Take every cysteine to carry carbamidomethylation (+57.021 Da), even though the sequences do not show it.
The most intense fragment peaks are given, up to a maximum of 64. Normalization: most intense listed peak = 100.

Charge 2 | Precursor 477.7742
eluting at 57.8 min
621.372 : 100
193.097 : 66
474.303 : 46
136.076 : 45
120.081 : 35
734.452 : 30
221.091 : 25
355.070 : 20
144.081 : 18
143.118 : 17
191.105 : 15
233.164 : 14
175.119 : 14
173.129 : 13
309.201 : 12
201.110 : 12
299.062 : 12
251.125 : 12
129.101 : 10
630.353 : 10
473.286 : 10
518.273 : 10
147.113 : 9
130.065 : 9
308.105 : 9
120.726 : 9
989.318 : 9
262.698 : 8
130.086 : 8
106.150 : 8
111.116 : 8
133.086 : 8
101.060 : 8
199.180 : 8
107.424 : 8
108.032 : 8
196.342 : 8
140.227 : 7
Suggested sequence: GYIFSLVR
How sure: very high
Next best: none
Molecular formula: C46H71N11O11 | Precursor mass error: +0.4 ppm | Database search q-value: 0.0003 | Measured neutral mass: 953.534 Da
Interpreted peaks:
175.119	y1
474.303	y4
621.372	y5
734.452	y6
221.091	b2
193.097	a2
120.081	F immonium
136.076	Y immonium

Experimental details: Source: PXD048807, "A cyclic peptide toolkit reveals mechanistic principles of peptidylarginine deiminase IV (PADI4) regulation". Derived from Mus musculus. Recorded for this sample: strain: E14 mouse embryonic stem cells; material: cell lysate; genotype: stable expression of human PADI4; extract: cyclic peptide pull-down. Digestion enzyme: trypsin. Instrument: Q Exactive (fragmentation by HCD).